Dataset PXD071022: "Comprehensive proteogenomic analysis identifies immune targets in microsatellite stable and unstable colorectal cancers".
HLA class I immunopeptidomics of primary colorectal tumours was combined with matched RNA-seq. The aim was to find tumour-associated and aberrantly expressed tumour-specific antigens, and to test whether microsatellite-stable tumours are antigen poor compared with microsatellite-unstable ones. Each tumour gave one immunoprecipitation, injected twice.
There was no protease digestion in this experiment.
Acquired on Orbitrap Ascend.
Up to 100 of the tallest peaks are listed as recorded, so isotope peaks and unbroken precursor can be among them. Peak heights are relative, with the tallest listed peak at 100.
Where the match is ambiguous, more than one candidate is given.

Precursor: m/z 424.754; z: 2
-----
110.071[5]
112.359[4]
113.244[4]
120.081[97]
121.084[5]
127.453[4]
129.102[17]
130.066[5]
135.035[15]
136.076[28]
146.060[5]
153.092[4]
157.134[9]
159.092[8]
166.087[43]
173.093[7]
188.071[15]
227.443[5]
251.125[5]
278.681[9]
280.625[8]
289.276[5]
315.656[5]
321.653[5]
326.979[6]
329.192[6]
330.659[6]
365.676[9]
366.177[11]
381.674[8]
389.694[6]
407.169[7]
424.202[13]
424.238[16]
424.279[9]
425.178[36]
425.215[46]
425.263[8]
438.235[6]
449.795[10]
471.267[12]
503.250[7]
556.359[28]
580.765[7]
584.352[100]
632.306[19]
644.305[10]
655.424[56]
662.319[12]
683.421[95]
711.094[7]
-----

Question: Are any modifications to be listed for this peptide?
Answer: No reportable modification.

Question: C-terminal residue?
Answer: Phenylalanine, written F.

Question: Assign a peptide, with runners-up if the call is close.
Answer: ATRAALVF, probability 0.95

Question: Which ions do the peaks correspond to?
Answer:
584.352 b6
120.081 imm. F
683.421 b7
655.424 a7
166.087 y1
556.359 a6
471.267 b5
173.093 b2
329.192 b3
121.084 imm. F isotope

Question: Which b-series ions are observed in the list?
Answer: b2, b3, b5, b6 and b7.

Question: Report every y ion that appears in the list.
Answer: y1.